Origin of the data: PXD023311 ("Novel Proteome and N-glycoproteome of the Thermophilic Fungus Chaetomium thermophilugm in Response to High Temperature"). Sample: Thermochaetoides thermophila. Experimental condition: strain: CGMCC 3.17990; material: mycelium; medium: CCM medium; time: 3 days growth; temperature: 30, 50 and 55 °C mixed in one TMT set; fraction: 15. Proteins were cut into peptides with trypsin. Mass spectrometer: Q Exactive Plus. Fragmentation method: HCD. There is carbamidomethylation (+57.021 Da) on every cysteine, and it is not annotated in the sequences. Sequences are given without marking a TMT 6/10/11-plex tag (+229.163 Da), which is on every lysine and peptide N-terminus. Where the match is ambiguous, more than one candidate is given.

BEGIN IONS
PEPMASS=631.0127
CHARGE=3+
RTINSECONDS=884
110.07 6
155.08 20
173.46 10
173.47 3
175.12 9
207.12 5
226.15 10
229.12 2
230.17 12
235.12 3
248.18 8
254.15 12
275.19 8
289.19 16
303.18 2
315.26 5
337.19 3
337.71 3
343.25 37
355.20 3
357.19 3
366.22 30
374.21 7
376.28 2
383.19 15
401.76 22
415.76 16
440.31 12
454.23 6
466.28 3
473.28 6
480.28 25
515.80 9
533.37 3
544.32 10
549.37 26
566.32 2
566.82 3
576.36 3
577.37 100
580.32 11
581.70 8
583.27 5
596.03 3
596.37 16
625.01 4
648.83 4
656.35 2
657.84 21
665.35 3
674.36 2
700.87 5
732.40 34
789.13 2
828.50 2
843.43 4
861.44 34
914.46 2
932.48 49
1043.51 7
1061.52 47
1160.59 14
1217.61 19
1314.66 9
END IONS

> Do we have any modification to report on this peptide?
No modifications to list.

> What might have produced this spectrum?
LPHPGVEAETSAVAQR (99%)

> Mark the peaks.
Imm-H	110.07
int(PG)	155.08
y1	175.12
int(PH-CO)	207.12
int(VE)	229.12
intact tag	230.17
int(PH)	235.12
int(PGV)	254.15
b3^2	289.19
y2	303.18
a1	315.26
b4^2	337.71
b1	343.25
y3-NH3	357.19
b5^2	366.22
y3	374.21
int(PGVE)	383.19
b6^2	415.76
b2	440.31
int(PGVEA)	454.23
y4	473.28
b7^2	480.28
b8^2	515.80
y5	544.32
a3	549.37
b3	577.37
b9^2	580.32
int(PGVEAE)	583.27
precursor-H2O^3	625.01
y13-H2O^2	648.83
y13^2	657.84
b11-H2O^2	665.35
b11^2	674.36
b12-H2O^2	700.87
y7	732.40
y8-H2O	843.43
y8	861.44
y9-H2O	914.46
y9	932.48
y10-H2O	1043.51
y10	1061.52
y11	1160.59
y12	1217.61
y13	1314.66

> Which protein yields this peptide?
Dienelactone hydrolase domain-containing protein (CTHT_0051420, G0SDD7, Chaetomium thermophilum), residues 213 to 228.

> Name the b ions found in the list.
b1, b2, b3, b4, b5, b6, b7, b8, b9 and b11.

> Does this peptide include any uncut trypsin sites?
The peptide contains none.

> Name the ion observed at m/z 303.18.
Assignment for m/z 303.18: y2, i.e. the last 2 residues (QR), charge 1+.